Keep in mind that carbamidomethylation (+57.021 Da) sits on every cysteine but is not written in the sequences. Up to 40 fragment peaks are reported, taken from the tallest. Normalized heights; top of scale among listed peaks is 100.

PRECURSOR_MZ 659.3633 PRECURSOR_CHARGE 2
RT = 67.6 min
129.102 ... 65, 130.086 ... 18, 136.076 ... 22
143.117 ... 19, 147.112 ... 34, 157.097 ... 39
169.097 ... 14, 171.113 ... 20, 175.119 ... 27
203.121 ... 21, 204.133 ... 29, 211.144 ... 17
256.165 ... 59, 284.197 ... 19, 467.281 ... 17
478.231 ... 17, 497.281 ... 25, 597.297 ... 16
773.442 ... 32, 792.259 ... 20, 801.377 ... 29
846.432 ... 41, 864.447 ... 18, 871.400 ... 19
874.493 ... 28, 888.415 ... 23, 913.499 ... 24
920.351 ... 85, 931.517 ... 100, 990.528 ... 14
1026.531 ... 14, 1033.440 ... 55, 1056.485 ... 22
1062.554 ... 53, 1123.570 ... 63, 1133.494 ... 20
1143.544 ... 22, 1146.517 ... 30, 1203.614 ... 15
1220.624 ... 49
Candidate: GVVMGTGLNTAIGK
Confidence: almost certain, 99%
Runners-up: none
Modified residues: none | Chemical formula: C56H100N16O18S | Precursor mass error: -0.1 ppm | Intensity explained: 38% | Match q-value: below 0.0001 | Protein: P-type Ca(2+) transporter (g.34268, A0A1B6F3P5) | Observed mass: 1316.712 Da
Peak annotations: 147.11 y1+, 204.13 y2+, 773.44 y8+, 874.49 y9+, 931.52 y10+, 1062.55 y11+, 157.10 b2+, 256.17 b3+, 130.09 y1-NH3+, 913.50 y10-H2O+, 129.10 a2+

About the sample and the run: Sample details: organism: Cuerna striata; material: spermatostyles (pooled from several males); extract: SDS-PAGE gel slice, in-gel tryptic digest; fraction: gel slice 2. Proteins were cut into peptides with trypsin. The experiment used Orbitrap Fusion Lumos as its mass spectrometer.